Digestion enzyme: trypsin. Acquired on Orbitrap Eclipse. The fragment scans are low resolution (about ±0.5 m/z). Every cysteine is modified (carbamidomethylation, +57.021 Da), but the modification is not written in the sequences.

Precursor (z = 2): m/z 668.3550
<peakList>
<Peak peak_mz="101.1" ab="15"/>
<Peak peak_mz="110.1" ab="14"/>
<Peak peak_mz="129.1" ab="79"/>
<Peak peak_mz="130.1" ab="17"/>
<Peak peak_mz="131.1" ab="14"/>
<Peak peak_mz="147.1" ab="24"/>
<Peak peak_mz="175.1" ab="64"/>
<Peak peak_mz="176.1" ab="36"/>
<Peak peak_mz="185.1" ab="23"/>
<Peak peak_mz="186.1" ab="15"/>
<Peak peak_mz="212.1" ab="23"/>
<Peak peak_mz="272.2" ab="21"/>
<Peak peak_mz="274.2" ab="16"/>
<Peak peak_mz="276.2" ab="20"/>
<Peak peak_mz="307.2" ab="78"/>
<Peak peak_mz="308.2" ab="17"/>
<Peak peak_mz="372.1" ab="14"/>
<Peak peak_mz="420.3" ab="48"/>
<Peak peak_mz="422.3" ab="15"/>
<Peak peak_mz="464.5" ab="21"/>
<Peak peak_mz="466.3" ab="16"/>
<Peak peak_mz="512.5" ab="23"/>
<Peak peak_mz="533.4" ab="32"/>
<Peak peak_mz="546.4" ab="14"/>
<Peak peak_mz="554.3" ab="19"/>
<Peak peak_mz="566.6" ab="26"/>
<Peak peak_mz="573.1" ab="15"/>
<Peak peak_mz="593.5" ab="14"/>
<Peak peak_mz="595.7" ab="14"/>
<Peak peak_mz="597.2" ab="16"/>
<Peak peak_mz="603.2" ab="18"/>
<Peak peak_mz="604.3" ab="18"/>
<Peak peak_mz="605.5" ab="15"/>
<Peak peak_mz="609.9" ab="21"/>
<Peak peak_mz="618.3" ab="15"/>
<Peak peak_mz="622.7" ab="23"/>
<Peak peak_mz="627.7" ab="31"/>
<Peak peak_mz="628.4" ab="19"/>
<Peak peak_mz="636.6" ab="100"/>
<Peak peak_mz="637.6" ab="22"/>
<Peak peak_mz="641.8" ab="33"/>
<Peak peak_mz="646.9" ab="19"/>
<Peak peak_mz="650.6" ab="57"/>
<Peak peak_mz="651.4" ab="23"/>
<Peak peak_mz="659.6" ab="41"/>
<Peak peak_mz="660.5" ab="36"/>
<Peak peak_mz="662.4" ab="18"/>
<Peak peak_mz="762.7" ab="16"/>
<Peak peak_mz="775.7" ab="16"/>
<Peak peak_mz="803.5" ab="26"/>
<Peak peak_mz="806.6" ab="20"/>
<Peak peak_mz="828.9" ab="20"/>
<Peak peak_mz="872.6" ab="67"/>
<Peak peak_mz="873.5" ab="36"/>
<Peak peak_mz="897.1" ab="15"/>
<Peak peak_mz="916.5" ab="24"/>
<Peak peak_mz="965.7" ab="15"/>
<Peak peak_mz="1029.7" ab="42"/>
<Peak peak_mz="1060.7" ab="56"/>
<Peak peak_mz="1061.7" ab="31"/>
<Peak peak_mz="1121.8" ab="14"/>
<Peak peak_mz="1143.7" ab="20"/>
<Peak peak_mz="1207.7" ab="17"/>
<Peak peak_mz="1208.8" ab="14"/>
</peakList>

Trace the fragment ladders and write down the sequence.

Neutral mass 1334.695 Da (precursor m/z 668.3550, 2+).

The y ladder begins at 19.018 (water plus a proton) and is read from the C-terminus:
y1 147.1: +128.1 = K/Q
y2 307.2: +160.1 = C(+57.02)
y3 420.3: +113.1 = L/I
y4 533.4: +113.1 = L/I
y5 662.4: +129.0 = E
y6 775.7: +113.3 = L/I
y7 872.6: +96.9 = P
y9 1060.7: +188.1 = possibly G + M, or S + T
y10 1207.7: +147.0 = possibly F, or M(+15.99)
What remains between the final y ion and the whole peptide (MH+)? 128.0 = K/Q

b series, reading in from the N-terminus, initial value a proton (1.007):
b2 276.2: +275.2 = possibly C(+57.02) + D, or F + K/Q, or K/Q + M(+15.99)
b? 803.5: +527.3 = residues left unassigned
b? 916.5: +113.0 = L/I
b? 1029.7: +113.2 = L/I
MH+ minus water minus the last b ion: 288.0 = possibly C(+57.02) + K/Q

The steps fix (K/Q)[147.0][188.1]PLELLC(K/Q), where a mass stands for residues that they leave open. Any L could be I.

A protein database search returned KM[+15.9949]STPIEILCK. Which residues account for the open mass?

The gap of 147.0 is M[+15.9949], calculated 147.035.
The gap of 188.1 is ST, calculated 188.080.
The whole peptide comes to 1334.694 Da, against 1334.695 measured.

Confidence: 0.99
Marked peaks: 307.2 (y2) | 872.6 (y7) | 1060.7 (y9) | 420.3 (y3) | 1029.7 (b9) | 659.6 (precursor-18^2+) | 873.5 (y7 M+1) | 533.4 (y4) | 1061.7 (y9 M+1) | 803.5 (b7) | 147.1 (y1) | 916.5 (b8) | 276.2 (b2) | 604.3 (y10^2+) | 662.4 (y5) | 1207.7 (y10) | 775.7 (y6) | 101.1 (a1) | 1208.8 (y10 M+1)